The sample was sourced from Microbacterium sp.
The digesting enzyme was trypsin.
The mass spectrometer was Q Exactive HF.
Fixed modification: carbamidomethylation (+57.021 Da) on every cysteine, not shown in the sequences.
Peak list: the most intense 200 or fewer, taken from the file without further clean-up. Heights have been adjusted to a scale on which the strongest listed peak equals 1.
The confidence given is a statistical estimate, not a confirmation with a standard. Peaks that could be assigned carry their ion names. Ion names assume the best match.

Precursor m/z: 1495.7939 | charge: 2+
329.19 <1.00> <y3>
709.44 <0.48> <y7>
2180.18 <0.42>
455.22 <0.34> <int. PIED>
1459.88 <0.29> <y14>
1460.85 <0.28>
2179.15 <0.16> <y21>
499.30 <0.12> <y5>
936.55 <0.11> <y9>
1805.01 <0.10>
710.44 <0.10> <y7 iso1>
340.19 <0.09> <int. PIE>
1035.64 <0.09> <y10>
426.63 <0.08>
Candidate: ILPIEDMPFMADGTPVDIVLNPLGIPGR
Conf.: probable, 90%
Mods: none
Formula: C136H220N32O39S2
Theoretical neutral mass: 2989.5657 Da
Precursor mass error: +2.5 ppm
Precursor neutral mass: 2989.573 Da
Order not fixed by the main ion series: I1-M7, P8-T14, P15-I18, L20-N21, P22-L23, G24-I25, P26-R28